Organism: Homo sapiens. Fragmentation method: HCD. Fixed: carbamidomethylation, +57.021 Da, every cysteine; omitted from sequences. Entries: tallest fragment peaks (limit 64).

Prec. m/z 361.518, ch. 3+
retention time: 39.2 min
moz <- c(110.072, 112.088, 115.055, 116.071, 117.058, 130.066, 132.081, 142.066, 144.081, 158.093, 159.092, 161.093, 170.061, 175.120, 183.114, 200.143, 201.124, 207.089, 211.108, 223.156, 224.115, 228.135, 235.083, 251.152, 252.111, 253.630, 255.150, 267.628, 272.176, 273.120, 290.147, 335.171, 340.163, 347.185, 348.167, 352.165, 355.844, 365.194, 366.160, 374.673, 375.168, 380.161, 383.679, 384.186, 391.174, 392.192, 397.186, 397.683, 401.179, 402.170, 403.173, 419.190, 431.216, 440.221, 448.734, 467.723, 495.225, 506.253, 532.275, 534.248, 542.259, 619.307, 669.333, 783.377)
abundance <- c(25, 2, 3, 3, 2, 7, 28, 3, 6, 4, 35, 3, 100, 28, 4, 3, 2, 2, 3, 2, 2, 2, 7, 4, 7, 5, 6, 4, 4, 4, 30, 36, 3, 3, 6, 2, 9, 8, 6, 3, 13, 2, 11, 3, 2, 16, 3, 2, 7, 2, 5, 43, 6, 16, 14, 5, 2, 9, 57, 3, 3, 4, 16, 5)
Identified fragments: 175.120 is y_1 +R | 290.147 is y_2 +D | 419.190 is y_3 +E | 532.275 is y_4 +L | 669.333 is y_5 +H | 335.171 is y_5^2+ | 783.377 is y_6 +N | 392.192 is y_6^2+ | 448.734 is y_7^2+ +L | 158.093 is y_1-17 | 273.120 is y_2-17 | 401.179 is y_3-18 | 383.679 is y_6-17^2+ | 440.221 is y_7-17^2+ | 397.186 is b_3-17 | 534.248 is b_4-17 | 267.628 is b_4-17^2+ | 272.176 is a_2 | 355.844 is prec-17^3+ | 223.156 is internal HL-28 | 224.115 is internal NH-28 | 228.135 is internal LN | 251.152 is internal HL | 252.111 is internal NH | 365.194 is internal LNH | 495.225 is internal HLED | 110.072 is imm. H | 112.088 is imm. R-17 | 159.092 is imm. W
Possible identities:
#1 WLNHLEDR: almost certain, 99%
PTMs: none; Calculated mass: 1081.5305 Da; Intensity explained: 60%; Bond coverage: 7 of 7; From protein: Protein Smaug homolog 1 (SAMD4A, Q9UPU9); Residues: 146-153; Measured neutral mass: 1081.532 Da; Residues the ladder does not order: none